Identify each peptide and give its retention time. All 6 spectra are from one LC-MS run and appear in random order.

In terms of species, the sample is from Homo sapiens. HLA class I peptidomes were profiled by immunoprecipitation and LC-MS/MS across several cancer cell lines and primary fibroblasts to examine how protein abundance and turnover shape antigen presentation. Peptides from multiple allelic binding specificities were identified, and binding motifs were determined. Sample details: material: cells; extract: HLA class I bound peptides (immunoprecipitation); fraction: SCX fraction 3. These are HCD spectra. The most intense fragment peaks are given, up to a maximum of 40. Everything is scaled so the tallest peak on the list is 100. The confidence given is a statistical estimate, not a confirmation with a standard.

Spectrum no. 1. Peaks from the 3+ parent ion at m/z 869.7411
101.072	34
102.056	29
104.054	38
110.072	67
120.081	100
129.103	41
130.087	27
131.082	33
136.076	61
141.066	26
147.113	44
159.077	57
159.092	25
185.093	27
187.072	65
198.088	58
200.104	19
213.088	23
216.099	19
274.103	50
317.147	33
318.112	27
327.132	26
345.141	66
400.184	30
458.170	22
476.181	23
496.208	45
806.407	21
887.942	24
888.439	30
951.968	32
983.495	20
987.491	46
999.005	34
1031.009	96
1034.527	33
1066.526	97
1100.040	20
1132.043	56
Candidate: ASGEMASAQYITAALRDLFDSM[+15.9949]DK
Certainty: 99%
Alternatives: none close
Interpreted peaks:
- Q immonium, 101.072
- E immonium, 102.056
- M immonium, 104.054
- F immonium, 120.081
- y1-H2O+, 129.103
- y1-NH3+, 130.087
- a2+, 131.082
- Y immonium, 136.076
- b2-H2O+, 141.066
- y1+, 147.113
- b2+, 159.077
- int GE, 187.072
- b3-H2O+, 198.088
- int AQ, 200.104
- b3+, 216.099
- int SGE, 274.103
- a4+, 317.147
- int GEM, 318.112
- b4-H2O+, 327.132
- b4+, 345.141
- b5-H2O+, 458.170
- b5+, 476.181
- y4+, 496.208
- y14++, 806.407
- y15++, 887.942
- y15++ M+1, 888.439
- y16++, 951.968
- y17++, 987.491
- b19++, 999.005
- y18++, 1031.009
- y19-CH4SO++, 1034.527
- y19++, 1066.526
- y20-CH4SO++, 1100.040
- y20++, 1132.043
Elution time: 243.4 minutes

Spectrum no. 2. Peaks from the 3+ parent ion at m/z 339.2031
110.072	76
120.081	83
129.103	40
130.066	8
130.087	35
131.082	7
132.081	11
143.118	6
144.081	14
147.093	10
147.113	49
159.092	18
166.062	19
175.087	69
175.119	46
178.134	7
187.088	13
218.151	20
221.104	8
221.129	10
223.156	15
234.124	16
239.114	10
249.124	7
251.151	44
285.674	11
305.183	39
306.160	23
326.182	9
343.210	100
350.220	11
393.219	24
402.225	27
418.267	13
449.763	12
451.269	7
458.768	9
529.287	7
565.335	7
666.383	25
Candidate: VLHTFLSAK
Certainty: 99%
Alternatives: none close
Interpreted peaks:
- H immonium, 110.072
- F immonium, 120.081
- y1-H2O+, 129.103
- y1-NH3+, 130.087
- y1+, 147.113
- y2+, 218.151
- int HT-H2O, 221.104
- int TF-CO, 221.129
- int LH-CO, 223.156
- int HT, 239.114
- int TF, 249.124
- int LH, 251.151
- y3+, 305.183
- b3+, 350.220
- y7-H2O++, 393.219
- y7++, 402.225
- y4+, 418.267
- y8-H2O++, 449.763
- b4+, 451.269
- y8++, 458.768
- y5+, 565.335
- y6+, 666.383
Elution time: 91.1 minutes

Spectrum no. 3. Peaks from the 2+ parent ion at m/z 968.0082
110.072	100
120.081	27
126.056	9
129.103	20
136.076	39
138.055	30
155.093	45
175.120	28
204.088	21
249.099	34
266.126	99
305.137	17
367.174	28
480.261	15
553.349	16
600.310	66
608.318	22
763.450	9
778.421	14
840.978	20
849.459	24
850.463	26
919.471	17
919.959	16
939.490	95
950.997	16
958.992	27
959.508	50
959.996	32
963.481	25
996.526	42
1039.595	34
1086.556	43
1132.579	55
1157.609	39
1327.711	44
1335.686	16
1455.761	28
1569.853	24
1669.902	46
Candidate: HQTLQGLAFPLQ[+0.9840]PEAQR
Certainty: 98%
Alternatives: none close
Interpreted peaks:
- H immonium, 110.072
- F immonium, 120.081
- y1+, 175.120
- b2-NH3+, 249.099
- b2+, 266.126
- b3+, 367.174
- b4+, 480.261
- y5+, 600.310
- b5+, 608.318
- b7+, 778.421
- b8+, 849.459
- y8+, 939.490
- precursor-H2O++, 958.992
- precursor-NH3++, 959.508
- b9+, 996.526
- y9+, 1086.556
- y10+, 1157.609
- y12+, 1327.711
- b12+, 1335.686
- y13+, 1455.761
- y15+, 1669.902
Elution time: 171.0 minutes

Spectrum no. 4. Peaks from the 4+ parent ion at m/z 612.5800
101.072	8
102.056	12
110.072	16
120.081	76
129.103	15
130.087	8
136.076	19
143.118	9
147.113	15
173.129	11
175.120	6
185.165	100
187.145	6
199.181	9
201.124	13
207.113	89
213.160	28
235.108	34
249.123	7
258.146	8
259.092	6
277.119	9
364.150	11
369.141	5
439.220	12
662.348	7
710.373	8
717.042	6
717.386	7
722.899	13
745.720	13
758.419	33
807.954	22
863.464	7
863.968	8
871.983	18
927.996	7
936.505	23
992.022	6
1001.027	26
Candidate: VISFEEQVASIRQHLASIYEK
Certainty: 99%
Alternatives: none close
Interpreted peaks:
- Q immonium, 101.072
- E immonium, 102.056
- H immonium, 110.072
- F immonium, 120.081
- y1-H2O+, 129.103
- y1-NH3+, 130.087
- Y immonium, 136.076
- y1+, 147.113
- int IS-CO, 173.129
- a2+, 185.165
- int IS, 201.124
- int SF-CO, 207.113
- b2+, 213.160
- int SF, 235.108
- int FE-CO, 249.123
- y2-H2O+, 258.146
- int EE, 259.092
- int FE, 277.119
- int SFE, 364.150
- y3+, 439.220
- y6+, 710.373
- y12++, 722.899
- y19+++, 745.720
- y13++, 758.419
- y14++, 807.954
- y15-NH3++, 863.464
- y15-NH3++ M+1, 863.968
- y15++, 871.983
- y16-NH3++, 927.996
- y16++, 936.505
- y17-H2O++, 992.022
- y17++, 1001.027
Elution time: 218.7 minutes

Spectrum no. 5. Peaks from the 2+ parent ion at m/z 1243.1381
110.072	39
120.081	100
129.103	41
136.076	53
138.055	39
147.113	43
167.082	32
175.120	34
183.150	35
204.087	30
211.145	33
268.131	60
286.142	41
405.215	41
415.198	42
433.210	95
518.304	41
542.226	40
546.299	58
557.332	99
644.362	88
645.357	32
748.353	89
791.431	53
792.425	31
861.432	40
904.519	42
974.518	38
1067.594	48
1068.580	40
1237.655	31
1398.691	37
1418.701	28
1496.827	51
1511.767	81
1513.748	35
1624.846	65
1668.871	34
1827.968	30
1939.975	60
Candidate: PSTFISDIINC[+57.0215]GIYLFSPEALK
Certainty: 99%
Alternatives: none close
Interpreted peaks:
- F immonium, 120.081
- y1-H2O+, 129.103
- Y immonium, 136.076
- y1+, 147.113
- b2-H2O+, 167.082
- b3-H2O+, 268.131
- b3+, 286.142
- a4+, 405.215
- b4-H2O+, 415.198
- b4+, 433.210
- b5+, 546.299
- y5+, 557.332
- y6+, 644.362
- b7+, 748.353
- y7+, 791.431
- b8+, 861.432
- y8+, 904.519
- b9+, 974.518
- y9+, 1067.594
- b13+, 1418.701
- y13+, 1511.767
- y14+, 1624.846
- y17+, 1939.975
Elution time: 250.4 minutes

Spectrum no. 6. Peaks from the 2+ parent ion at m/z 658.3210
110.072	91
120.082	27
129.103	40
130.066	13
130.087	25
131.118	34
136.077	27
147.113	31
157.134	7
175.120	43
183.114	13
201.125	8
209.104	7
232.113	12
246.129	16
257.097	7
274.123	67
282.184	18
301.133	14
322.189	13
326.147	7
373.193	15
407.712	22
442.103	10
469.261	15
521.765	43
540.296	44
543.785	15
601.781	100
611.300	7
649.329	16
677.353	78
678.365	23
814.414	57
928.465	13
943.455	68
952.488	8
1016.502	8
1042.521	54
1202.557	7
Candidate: IC[+57.0215]VEHHAFFR
Certainty: 99%
Alternatives: none close
Interpreted peaks:
- H immonium, 110.072
- F immonium, 120.082
- y1+, 175.120
- int HA, 209.104
- a2+, 246.129
- b2+, 274.123
- y2+, 322.189
- b3+, 373.193
- y6++, 407.712
- y3+, 469.261
- y8++, 521.765
- y4+, 540.296
- y9++, 601.781
- y5+, 677.353
- y6+, 814.414
- y7+, 943.455
- y8+, 1042.521
- y9+, 1202.557
Elution time: 88.7 minutes